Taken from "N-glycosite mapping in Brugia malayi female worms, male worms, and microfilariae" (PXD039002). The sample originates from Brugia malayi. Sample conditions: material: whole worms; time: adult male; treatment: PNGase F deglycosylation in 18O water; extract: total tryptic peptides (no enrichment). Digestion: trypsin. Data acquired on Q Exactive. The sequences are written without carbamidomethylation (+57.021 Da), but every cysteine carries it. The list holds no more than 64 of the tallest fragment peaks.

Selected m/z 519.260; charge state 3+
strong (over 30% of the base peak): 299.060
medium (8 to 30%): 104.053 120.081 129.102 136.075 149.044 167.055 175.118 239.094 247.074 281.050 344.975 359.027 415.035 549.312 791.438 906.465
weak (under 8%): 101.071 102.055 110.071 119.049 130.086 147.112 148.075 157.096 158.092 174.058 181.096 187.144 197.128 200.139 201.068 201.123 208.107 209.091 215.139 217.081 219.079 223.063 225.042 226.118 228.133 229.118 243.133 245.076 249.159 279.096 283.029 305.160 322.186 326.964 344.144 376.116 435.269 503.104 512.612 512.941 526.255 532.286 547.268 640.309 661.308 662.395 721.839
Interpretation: LYDLDFKNPTSDK
Probability: 0.90
Calculated mass: 1554.7566 Da
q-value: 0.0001
Fragment assignments: y1 147.11 | y5 547.27 | y6 661.31 | y9++ 526.26 | y11++ 640.31 | y12++ 721.84 | y1-H2O 129.10 | y1-NH3 130.09 | a2 249.16 | imm(F) 120.08 | imm(Y) 136.08
Further peaks fit a co-eluting peptide: MDELNLFR [z=2] - y1 175.12 | b2 247.07 | y2 322.19 | b3 376.12 | y3 435.27 | y4 549.31 | y5 662.40 | y6 791.44 | y7 906.47